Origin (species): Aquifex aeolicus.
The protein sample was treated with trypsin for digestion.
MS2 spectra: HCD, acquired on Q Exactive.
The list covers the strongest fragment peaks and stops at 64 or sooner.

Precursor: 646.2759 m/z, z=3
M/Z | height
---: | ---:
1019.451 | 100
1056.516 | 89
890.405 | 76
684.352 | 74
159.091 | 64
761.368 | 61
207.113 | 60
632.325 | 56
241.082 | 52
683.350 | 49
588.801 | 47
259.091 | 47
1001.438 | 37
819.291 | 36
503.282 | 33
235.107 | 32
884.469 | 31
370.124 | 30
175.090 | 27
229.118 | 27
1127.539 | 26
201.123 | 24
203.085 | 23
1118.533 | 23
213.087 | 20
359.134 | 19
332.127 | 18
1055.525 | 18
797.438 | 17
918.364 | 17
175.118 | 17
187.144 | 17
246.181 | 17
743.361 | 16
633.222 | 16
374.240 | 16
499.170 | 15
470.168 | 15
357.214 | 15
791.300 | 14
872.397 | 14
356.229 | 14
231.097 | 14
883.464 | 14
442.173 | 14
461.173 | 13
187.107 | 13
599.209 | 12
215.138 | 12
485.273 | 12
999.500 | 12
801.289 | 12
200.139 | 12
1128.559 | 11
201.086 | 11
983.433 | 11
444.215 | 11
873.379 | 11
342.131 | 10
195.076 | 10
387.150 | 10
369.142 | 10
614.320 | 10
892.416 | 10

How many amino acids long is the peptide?
16 residues.

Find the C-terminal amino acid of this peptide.
Lysine (K).

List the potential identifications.
MAEEN[+0.9840]GWVEEEEEQVK 0.95

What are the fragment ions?
- 159.091: W immonium
- 175.090: a2
- 201.086: AE internal
- 201.123: VE-CO internal
- 203.085: b2
- 229.118: VE internal
- 231.097: EE-CO internal
- 241.082: EE-H2O internal
- 246.181: y2
- 259.091: EE internal
- 332.127: b3
- 356.229: y3-H2O
- 357.214: y3-NH3
- 359.134: N[+0.9840]GW internal
- 369.142: EEQ-H2O internal
- 374.240: y3
- 387.150: EEQ internal
- 461.173: b4
- 485.273: y4-H2O
- 503.282: y4
- 614.320: y5-H2O
- 632.325: y5
- 633.222: b6
- 743.361: y6-H2O
- 761.368: y6
- 791.300: a7
- 801.289: b7-H2O
- 819.291: b7
- 872.397: y7-H2O
- 873.379: y7-NH3
- 890.405: y7
- 918.364: b8
- 1001.438: y8-H2O
- 1019.451: y8

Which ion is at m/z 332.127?
The signal at m/z 332.127 corresponds to b3, namely the first 3 residues (MAE), charge 1+.

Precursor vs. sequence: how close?
Since the calculated m/z is 646.2754, the error works out to +0.8 ppm.